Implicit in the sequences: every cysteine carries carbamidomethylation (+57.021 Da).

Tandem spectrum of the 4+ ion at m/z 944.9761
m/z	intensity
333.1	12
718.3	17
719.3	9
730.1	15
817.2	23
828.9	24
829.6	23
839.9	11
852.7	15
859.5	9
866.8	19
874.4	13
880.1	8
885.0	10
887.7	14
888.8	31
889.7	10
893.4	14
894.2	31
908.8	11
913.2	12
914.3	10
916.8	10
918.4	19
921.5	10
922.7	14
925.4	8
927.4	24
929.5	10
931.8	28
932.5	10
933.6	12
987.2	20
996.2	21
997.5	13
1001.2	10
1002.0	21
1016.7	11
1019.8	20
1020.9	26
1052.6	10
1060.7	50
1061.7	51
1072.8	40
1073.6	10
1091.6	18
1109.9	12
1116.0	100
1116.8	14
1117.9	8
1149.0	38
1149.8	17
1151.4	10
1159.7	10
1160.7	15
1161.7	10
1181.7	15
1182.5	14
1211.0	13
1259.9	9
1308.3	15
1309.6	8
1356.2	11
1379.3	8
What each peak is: 333.1 [y3] | 718.3 [y7] | 719.3 [y7 M+1] | 730.1 [y15^2+] | 817.2 [b17^2+ or y8] | 828.9 [y17^2+] | 852.7 [b18^2+] | 893.4 [b9-NH3 or y18^2+] | 931.8 [b20^2+] | 996.2 [b21^2+] | 1002.0 [y20^2+] | 1060.7 [b22^2+] | 1072.8 [y22^2+] | 1159.7 [b24^2+ or y36^3+] | 1308.3 [b27^2+] | 1379.3 [b29^2+]
Best candidate: SPDVAPQSKPEAPAASVAASEEPTPTVAASDVSQAVVSK as its M+1 isotope
Match confidence: 85%
Not ruled out: something else (15%)
Elemental formula: C161H263N43O61
Organism: Ceratopteris richardii
Precursor neutral mass: 3775.875 Da (M+1 peak)

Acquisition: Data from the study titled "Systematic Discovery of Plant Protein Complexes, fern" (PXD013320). Sample origin: Ceratopteris richardii. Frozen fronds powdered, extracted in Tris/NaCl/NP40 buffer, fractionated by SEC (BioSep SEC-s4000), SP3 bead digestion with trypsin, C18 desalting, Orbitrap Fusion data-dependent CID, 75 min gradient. Sample conditions: run type: fraction series; material: frond extract; extract: native extract, size exclusion chromatography. Digestion: trypsin. Instrument: Orbitrap Fusion. Expect fragment mass errors of up to 0.5 m/z.